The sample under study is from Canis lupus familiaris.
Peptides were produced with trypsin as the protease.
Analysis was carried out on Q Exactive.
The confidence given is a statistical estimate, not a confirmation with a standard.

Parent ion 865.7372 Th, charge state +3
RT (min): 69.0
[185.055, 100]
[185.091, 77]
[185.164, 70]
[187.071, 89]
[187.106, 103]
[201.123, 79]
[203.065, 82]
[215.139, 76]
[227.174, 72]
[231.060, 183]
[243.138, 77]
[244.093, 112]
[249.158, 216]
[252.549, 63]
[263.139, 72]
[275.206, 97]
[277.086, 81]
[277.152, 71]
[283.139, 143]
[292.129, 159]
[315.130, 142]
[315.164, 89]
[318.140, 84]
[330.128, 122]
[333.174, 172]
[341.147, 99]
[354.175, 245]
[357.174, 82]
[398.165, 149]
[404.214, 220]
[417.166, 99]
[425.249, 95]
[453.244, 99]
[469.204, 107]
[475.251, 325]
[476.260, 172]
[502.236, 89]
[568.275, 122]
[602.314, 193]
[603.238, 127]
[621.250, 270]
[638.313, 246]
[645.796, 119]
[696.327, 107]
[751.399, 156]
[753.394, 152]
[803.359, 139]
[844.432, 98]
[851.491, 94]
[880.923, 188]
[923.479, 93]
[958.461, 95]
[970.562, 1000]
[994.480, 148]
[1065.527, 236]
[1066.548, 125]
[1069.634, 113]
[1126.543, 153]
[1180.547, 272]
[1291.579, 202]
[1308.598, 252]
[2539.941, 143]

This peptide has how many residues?
25 residues.

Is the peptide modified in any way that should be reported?
None.

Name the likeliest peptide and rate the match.
DDVSGFVDPGQAVQDAQDLYAAGEK, probability 99%

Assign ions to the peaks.
333.174: y3+
404.214: y4+
475.251: y5+
638.313: y6+
751.399: y7+
994.480: y9+
1065.527: y10+
1180.547: y11+
1308.598: y12+
880.923: y17++
231.060: b2+
330.128: b3+
417.166: b4+
621.250: b6+
315.164: y3-H2O+
1291.579: y12-NH3+
645.796: y12-H2O++
603.238: b6-H2O+
203.065: a2+
283.139: int PGQ
292.129: int SGF
315.130: int QDA
354.175: int PGQA
357.174: int QDL
398.165: int DPGQ
453.244: int PGQAV

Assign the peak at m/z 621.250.
At m/z 621.250 the ion is b6+, which denotes the first 6 residues (DDVSGF), charge 1+.